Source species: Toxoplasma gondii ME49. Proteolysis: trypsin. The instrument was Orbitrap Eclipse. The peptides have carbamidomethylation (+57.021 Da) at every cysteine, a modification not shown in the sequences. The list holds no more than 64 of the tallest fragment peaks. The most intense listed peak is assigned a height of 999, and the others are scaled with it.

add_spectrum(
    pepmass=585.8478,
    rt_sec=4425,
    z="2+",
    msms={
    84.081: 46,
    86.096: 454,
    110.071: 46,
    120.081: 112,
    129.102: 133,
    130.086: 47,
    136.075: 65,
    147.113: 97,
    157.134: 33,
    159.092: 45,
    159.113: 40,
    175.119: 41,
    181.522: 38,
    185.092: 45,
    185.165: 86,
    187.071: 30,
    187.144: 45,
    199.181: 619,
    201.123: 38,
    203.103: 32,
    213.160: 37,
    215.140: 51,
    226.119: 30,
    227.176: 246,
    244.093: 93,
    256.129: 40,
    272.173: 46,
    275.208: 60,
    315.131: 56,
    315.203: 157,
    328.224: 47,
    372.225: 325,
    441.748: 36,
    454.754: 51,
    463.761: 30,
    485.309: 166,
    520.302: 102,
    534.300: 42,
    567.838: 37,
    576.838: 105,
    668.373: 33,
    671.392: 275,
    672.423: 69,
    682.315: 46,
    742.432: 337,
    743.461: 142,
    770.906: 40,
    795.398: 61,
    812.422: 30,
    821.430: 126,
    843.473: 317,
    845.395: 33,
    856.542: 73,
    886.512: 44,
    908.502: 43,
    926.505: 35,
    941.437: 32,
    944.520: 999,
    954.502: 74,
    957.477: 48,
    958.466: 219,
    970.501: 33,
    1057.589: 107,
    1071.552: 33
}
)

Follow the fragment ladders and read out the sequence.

Precursor m/z 585.8478 at 2+ works out to 1169.681 Da neutral mass.

The y-ion series, read from the C-terminus, with a start of 19.018 (water plus a proton):
y1 147.113: +128.095 = K
y3 315.203: +168.090 = maybe A + P; order not shown
y4 372.225: +57.022 = G
y5 485.309: +113.084 = L/I
y6 671.392: +186.083 = W
y7 742.432: +71.040 = A
y8 843.473: +101.041 = T
y9 944.520: +101.047 = T
Intact peptide (MH+) less the final y ion: 226.17 = tentatively L/I + L/I

b fragments, read from the N-terminus, starting with one proton (1.007):
b2 227.176: +226.169 = tentatively L/I + L/I
b3 328.224: +101.048 = T

So far the sequence reads [226.169]TTAWLG[168.090]K, with masses in place of the unread parts. Read L as L or I.

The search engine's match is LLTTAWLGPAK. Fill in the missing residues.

226.169 Da is LL, whose residues add up to 226.168.
168.090 Da is PA, whose residues add up to 168.090.
Peptide mass: 1169.681 Da (calculated).

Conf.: very high
Ions assigned:
mz,ion
944.52,y9
199.18,a2
86.10,immonium L/I
742.43,y7
372.23,y4
843.47,y8
671.39,y6
227.18,b2
485.31,y5
315.20,y3
129.10,y1-H2O
576.84,p-H2O²⁺
520.30,y10-H2O²⁺
147.11,y1
215.14,LT internal
130.09,y1-NH3
328.22,b3
84.08,immonium K-NH3
185.09,TT-H2O internal
187.14,LT-CO internal
159.09,immonium W
201.12,y2-NH3
926.51,y9-H2O
668.37,b6-H2O
203.10,TT internal
226.12,GPA internal
463.76,y9-H2O²⁺